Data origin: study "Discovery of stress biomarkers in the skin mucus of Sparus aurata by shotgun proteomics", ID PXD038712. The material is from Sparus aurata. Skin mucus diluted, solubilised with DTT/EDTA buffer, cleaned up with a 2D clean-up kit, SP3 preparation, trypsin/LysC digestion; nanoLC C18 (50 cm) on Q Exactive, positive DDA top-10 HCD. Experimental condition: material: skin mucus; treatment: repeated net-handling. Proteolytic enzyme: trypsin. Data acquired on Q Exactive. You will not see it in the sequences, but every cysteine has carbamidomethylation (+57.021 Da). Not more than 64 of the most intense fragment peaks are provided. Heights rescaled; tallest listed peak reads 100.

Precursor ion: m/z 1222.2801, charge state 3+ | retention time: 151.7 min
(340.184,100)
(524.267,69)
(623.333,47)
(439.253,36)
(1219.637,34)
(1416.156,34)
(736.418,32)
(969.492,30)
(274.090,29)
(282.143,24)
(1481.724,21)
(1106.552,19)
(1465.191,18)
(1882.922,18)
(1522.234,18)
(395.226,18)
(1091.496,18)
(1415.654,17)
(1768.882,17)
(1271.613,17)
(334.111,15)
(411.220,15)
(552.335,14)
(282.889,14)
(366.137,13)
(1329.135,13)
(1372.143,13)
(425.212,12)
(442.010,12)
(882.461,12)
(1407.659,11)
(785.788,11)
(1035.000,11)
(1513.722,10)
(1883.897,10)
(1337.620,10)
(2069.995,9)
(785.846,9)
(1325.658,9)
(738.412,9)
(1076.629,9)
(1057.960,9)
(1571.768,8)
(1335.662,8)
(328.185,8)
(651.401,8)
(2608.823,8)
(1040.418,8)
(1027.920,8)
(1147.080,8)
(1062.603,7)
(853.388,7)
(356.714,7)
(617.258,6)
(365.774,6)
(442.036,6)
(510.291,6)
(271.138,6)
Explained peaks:
* 425.212 = y3+
* 738.412 = y6+
* 882.461 = y8+
* 969.492 = y9+
* 1106.552 = y10+
* 1219.637 = y11+
* 1481.724 = y13+
* 1768.882 = y16+
* 1882.922 = y17+
* 1035.000 = y18++
* 1372.143 = y25++
* 1415.654 = y26++
* 1465.191 = y27++
* 282.143 = b3+
* 395.226 = b4+
* 524.267 = b5+
* 623.333 = b6+
* 736.418 = b7+
* 340.184 = int. PLE
* 411.220 = int. APLE
* 439.253 = int. PLEV
* 552.335 = int. PLEVI
* 651.401 = int. PLEVIV
* 1416.156 = y26++ iso1
Peptide matches:
1. [Acetyl]-AAPLEVIVSSDSGSQLWNSTVFDLHSGSSLLSYR 99%
Calculated mass: 3663.8057 Da
Mass error: +3.5 ppm
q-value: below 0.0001
Source protein: WD repeat-containing protein 18 (WDR18, A0A671U2A9)
Neutral mass: 3663.818 Da
Order not fixed by the main ion series: A1-P3, S10-L16, S19-V21, F22-D23, G27-S28, S29-L31, S32-R34